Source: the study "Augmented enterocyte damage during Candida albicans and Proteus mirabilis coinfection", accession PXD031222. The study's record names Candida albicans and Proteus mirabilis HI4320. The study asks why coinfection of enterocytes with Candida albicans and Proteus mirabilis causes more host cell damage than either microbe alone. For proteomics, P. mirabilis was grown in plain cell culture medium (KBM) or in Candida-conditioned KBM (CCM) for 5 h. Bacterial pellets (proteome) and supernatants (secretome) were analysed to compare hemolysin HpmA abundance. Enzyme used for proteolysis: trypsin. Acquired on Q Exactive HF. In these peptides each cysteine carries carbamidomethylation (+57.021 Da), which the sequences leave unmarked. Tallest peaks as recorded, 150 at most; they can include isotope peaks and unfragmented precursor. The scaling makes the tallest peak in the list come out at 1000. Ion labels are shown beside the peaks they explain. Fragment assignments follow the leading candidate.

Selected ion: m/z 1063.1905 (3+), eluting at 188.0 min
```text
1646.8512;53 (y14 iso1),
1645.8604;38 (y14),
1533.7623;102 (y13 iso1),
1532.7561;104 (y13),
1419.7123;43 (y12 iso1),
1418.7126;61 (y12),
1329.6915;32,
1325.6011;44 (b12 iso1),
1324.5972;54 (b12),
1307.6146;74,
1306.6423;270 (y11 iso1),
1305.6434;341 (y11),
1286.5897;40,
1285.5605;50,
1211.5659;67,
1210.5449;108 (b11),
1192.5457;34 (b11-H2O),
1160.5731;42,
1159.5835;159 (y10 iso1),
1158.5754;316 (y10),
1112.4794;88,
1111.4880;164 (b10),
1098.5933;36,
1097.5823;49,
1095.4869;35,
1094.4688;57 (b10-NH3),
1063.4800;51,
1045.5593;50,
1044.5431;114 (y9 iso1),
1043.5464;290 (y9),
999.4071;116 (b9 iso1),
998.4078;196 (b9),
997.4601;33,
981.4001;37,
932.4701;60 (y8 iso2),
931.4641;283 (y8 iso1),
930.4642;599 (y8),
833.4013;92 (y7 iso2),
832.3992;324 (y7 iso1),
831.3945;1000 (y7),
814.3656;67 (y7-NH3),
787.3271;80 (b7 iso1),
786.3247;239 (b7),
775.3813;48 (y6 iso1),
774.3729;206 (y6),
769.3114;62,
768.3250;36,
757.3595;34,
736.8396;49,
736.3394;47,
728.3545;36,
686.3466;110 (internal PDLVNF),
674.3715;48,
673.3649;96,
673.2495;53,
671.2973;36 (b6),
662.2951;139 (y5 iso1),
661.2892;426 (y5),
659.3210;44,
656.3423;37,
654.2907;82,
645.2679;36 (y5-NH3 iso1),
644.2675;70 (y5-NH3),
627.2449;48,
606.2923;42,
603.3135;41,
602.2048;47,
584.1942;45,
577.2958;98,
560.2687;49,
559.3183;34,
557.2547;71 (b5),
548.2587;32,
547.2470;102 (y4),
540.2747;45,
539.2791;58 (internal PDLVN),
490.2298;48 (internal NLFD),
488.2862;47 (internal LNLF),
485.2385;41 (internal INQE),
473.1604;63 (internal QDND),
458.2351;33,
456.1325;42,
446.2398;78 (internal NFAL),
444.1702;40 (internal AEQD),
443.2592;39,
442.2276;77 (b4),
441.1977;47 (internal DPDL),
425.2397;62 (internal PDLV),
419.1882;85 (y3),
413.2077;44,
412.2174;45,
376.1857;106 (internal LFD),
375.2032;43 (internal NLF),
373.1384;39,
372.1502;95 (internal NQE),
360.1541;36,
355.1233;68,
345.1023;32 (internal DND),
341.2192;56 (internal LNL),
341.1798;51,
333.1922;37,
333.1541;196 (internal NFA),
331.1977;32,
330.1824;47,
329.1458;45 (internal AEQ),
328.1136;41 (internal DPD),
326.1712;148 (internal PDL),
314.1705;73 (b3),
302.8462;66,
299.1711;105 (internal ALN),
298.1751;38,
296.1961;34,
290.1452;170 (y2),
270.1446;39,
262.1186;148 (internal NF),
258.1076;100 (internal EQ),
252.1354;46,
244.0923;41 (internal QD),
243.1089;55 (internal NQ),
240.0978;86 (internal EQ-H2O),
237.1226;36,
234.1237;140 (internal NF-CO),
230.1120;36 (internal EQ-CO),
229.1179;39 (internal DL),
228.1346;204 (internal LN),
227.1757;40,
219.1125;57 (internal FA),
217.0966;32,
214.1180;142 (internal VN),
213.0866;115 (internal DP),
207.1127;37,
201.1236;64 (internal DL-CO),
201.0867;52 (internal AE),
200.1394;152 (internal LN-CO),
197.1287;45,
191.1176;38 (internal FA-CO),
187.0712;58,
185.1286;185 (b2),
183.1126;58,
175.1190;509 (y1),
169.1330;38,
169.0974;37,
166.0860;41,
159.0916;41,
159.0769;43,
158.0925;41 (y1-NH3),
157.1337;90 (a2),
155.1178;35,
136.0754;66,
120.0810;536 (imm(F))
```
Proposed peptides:
* IAEQDNDPDLVNFALNLFDIVGINQEDR: 99%
Modifications: none
Monoisotopic mass: 3186.5469 Da
Explained intensity: 78%
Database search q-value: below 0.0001
Species: Proteus mirabilis
Neutral mass: 3186.550 Da